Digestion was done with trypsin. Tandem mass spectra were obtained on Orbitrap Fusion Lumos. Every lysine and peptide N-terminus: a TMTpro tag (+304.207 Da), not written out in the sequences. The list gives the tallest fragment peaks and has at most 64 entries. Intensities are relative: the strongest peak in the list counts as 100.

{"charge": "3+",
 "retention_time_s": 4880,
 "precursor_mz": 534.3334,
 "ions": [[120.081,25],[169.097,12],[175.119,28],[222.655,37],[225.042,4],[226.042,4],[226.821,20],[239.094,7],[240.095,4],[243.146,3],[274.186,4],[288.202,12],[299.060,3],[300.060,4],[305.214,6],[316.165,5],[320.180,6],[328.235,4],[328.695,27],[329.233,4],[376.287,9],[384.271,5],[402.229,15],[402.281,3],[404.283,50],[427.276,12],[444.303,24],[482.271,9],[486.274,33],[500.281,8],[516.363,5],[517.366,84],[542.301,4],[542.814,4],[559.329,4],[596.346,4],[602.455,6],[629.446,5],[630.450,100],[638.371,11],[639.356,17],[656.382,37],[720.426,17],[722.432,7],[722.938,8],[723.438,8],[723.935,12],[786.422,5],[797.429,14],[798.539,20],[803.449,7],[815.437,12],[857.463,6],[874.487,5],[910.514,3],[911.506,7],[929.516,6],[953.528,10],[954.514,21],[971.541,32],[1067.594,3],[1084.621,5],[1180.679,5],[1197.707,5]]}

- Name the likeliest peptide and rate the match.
  VLLPAFPDIRR - 0.99

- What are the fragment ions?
  120.081 → immonium F
169.097 → int PA
175.119 → y1
222.655 → y3^2+
305.214 → intact tag
316.165 → int PAF
320.180 → y5-NH3^2+
328.695 → y5^2+
376.287 → a1
402.229 → y6^2+
404.283 → b1
427.276 → y3-NH3
444.303 → y3
482.271 → int PDIR
486.274 → y8^2+
517.366 → b2
542.301 → y4-NH3
542.814 → y9^2+
559.329 → y4
602.455 → a3
630.450 → b3
638.371 → y5-H2O
639.356 → y5-NH3
656.382 → y5
786.422 → y6-NH3
798.539 → b5
803.449 → y6
857.463 → y7-NH3
874.487 → y7
953.528 → y8-H2O
954.514 → y8-NH3
971.541 → y8
1067.594 → y9-NH3
1084.621 → y9
1180.679 → y10-NH3
1197.707 → y10

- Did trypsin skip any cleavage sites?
  1, C-terminal to R10.

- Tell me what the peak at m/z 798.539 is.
  m/z 798.539 is b5: the first 5 residues (VLLPA), charge 1+.

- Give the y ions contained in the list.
  y1, y3, y4, y5, y6, y7, y8, y9 and y10.